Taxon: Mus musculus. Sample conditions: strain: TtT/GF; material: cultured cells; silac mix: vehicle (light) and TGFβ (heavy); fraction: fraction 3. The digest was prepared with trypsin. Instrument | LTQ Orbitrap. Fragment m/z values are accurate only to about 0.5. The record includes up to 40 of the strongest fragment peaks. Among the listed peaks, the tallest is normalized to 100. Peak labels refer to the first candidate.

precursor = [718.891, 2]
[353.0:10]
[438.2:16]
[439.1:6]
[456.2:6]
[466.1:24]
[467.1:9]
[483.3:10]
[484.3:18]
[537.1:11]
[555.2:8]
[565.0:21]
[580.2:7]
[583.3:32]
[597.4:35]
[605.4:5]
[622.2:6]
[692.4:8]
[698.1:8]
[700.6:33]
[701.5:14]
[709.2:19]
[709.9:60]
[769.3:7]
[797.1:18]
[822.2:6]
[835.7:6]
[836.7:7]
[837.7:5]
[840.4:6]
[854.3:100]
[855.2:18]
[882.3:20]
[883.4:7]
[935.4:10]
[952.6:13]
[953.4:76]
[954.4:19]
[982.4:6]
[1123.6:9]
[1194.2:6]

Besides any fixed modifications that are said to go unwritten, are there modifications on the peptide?
Yes, list a heavy SILAC label on K14.

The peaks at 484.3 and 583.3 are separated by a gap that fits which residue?
The residue matching the gap of 99.0 is valine (V), residue mass 99.1.

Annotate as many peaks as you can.
483.3 (y(4)+) | 597.4 (y(5)+) | 797.1 (y(7)+) | 854.3 (y(8)+) | 953.4 (y(9)+) | 1123.6 (y(11)+) | 484.3 (b(5)+) | 583.3 (b(6)+) | 840.4 (b(9)+) | 580.2 (y(5)-NH3+) | 692.4 (y(6)-H2O+) | 935.4 (y(9)-H2O+) | 353.0 (b(4)-H2O+) | 622.2 (b(7)-H2O+) | 709.2 (b(8)-H2O+) | 822.2 (b(9)-H2O+) | 456.2 (a(5)+) | 555.2 (a(6)+) | 466.1 (b(5)-H2O+ or y(4)-NH3+) | 709.9 (p-H2O++) | 855.2 (y(8)+ M+1)

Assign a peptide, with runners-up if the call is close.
{"ELAGIVGSLNSENK[Label:13C(6)]": "99%"}